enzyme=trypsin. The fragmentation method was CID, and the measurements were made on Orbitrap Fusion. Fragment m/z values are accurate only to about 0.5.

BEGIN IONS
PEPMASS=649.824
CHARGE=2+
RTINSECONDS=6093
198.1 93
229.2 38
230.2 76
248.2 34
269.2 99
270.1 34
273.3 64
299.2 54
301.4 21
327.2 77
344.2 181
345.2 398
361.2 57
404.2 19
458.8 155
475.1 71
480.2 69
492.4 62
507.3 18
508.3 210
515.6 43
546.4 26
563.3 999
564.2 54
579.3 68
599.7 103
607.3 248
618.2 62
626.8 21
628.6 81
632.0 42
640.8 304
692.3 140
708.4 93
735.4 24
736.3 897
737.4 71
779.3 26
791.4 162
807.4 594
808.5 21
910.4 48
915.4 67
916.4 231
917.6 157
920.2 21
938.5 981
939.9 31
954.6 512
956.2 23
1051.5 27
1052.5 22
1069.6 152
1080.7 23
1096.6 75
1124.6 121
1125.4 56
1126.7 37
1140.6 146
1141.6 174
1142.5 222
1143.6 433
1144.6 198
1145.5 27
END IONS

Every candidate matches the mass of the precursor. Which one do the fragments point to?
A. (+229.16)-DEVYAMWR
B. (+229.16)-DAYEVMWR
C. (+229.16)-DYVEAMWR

C ((+229.16)-DYVEAMWR).

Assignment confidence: 99%
Ions assigned:
y2-NH3: 344.2
b1: 345.2
y2: 361.2
y3: 492.4
b2: 508.3
y4-NH3: 546.4
y4: 563.3
y4 M+1: 564.2
a3: 579.3
b3: 607.3
precursor-H2O++: 640.8
y5: 692.3
a4: 708.4
b4: 736.3
b4 M+1: 737.4
y6: 791.4
b5: 807.4
b5 M+1: 808.5
a6: 910.4
b6: 938.5
y7: 954.6
a7: 1096.6
b7: 1124.6
b7 M+1: 1125.4